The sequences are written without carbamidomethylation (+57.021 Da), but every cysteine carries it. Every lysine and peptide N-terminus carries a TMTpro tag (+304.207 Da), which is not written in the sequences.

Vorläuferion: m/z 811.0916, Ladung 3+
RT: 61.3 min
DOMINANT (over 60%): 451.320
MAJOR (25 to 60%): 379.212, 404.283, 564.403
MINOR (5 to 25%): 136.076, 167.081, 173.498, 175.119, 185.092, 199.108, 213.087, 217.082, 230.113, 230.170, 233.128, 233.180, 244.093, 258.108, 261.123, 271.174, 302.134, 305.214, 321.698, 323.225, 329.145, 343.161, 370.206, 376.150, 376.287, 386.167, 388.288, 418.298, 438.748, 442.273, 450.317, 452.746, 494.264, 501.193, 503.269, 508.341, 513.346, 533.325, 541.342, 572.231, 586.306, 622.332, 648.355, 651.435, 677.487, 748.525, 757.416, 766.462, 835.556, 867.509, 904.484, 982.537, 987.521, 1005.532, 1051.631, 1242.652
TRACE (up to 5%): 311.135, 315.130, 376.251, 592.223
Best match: VHTDFTPSPYDTDSLK (secure)
Theoretical neutral mass: 2430.2564 Da
Share of listed intensity explained: 63%
Order not shown by the fragments: P7-S8, P9-Y10
Peak labels:
ion	m/z
y1 +K	451.32
y2 +L	564.40
y3 +S	651.44
y4 +D	766.46
y5 +T	867.51
y6 +D	982.54
y8 +PY	1242.65
b1 +V	404.28
b2 +H	541.34
b2²⁺	271.17
b3²⁺ +T	321.70
b4 +D	757.42
b4²⁺	379.21
b5 +F	904.48
b5²⁺	452.75
b6 +T	1005.53
b6²⁺	503.27
b4-H2O²⁺	370.21
b6-H2O	987.52
b6-H2O²⁺	494.26
b8-H2O²⁺	586.31
a1	376.29
a2	513.35
internal PS-H2O	167.08
internal PS	185.09
internal TP	199.11
internal TD	217.08
internal PY-CO	233.13
internal PY	261.12
internal PYD	376.15
internal PYDTD	592.22
imm. Y	136.08
whole tag	305.21

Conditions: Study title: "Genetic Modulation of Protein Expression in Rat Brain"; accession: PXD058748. Source species: Rattus norvegicus. Sample conditions: material: whole brain. Enzymatic digestion was performed using trypsin. Fragment spectra were generated by HCD and measured on Orbitrap Fusion.